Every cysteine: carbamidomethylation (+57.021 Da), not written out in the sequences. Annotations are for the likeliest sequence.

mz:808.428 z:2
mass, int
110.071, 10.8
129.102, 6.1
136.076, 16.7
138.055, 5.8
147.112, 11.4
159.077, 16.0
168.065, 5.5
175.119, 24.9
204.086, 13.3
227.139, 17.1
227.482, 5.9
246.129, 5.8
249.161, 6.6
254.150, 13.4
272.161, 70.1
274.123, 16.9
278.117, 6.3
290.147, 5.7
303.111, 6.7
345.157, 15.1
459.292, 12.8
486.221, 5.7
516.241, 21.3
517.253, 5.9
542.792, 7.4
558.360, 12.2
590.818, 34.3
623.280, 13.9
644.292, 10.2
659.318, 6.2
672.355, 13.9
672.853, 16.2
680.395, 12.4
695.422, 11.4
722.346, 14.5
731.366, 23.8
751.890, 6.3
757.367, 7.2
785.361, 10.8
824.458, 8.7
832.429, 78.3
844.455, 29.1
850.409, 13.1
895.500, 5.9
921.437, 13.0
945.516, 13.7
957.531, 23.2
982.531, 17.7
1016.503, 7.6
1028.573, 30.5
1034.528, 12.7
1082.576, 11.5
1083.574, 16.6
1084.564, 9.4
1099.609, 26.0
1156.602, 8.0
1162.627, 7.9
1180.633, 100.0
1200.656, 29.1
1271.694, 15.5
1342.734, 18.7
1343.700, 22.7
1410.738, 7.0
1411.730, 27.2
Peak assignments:
y1+	175.119
y2+	290.147
y4+	516.241
y6+	731.366
y7+	844.455
y8+	957.531
y9+	1028.573
y10+	1099.609
y11+	1200.656
y12+	1271.694
y13+	1342.734
y14++	751.890
b2+	274.123
b3+	345.157
b7+	659.318
y10-NH3+	1082.576
b11-NH3+	1083.574
b12-NH3+	1180.633
b12-NH3++	590.818
a2+	246.129
int. CAA	303.111
Proposed peptide: LCAATAAILSKPEDR
Confidence in the match: confident, 99%
PTMs: only the fixed ones
Cleavages seen: 12 of 14
Measured neutral mass: 1614.841 Da
Residues whose order the peaks leave open: S10-K11, P12-E13

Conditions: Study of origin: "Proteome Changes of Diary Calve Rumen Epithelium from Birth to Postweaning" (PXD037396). Taxon: Bos taurus. The sample: strain: Holstein; material: rumen epithelium. The digestion used trypsin. Measured on Q Exactive HF (HCD).